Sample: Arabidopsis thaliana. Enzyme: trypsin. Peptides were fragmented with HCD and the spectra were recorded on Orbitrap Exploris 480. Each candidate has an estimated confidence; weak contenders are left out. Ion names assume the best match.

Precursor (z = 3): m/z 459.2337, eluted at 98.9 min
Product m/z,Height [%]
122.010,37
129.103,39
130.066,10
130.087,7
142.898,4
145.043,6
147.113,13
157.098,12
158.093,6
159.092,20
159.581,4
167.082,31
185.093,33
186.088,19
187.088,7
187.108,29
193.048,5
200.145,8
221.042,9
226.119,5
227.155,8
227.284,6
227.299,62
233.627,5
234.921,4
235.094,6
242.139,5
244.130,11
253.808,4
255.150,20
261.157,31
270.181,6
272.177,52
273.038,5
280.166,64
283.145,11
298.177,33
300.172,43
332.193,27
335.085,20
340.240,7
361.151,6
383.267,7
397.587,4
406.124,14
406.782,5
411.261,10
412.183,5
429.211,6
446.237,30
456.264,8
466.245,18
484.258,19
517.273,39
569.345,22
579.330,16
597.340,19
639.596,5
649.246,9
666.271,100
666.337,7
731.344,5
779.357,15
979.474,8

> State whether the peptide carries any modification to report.
Yes. To report: methylthio (MMTS) blocking on C7.

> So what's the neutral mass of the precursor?
Taking the proton mass 1.00728 off the m/z and then multiplying by 3 gives 1374.679 Da.

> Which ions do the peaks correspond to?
[(129.103, "y1-H2O"), (130.087, "y1-NH3"), (147.113, "y1"), (157.098, "int. PS-CO"), (158.093, "int. AN-CO"), (159.092, "W immonium"), (167.082, "int. PS-H2O"), (185.093, "int. PS"), (186.088, "int. AN"), (193.048, "int. C[Methylthio]A-CO"), (221.042, "int. C[Methylthio]A"), (244.130, "y2-NH3"), (261.157, "y2"), (272.177, "a2"), (280.166, "int. LPS-H2O"), (298.177, "int. LPS"), (300.172, "b2"), (332.193, "y3"), (335.085, "int. C[Methylthio]AN"), (406.124, "int. C[Methylthio]ANA"), (411.261, "int. LPSL"), (429.211, "y4-NH3"), (446.237, "y4"), (456.264, "a4"), (466.245, "b4-H2O"), (484.258, "b4"), (517.273, "y5"), (569.345, "a5"), (579.330, "b5-H2O"), (597.340, "b5"), (649.246, "y6-NH3"), (666.271, "y6"), (779.357, "y7"), (979.474, "y9")]

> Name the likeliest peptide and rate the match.
WLPSLLC[Methylthio]ANANK
Probability: 99%

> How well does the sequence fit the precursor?
Taking 459.2335 as the calculated m/z, the error equals +0.3 ppm.

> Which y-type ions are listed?
y1, y2, y3, y4, y5, y6, y7 and y9.

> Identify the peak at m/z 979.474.
Ion: y9. m/z: 979.474. Corresponds to the last 9 residues (SLLCANANK), charge 1+.

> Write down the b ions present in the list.
b2, b4 and b5.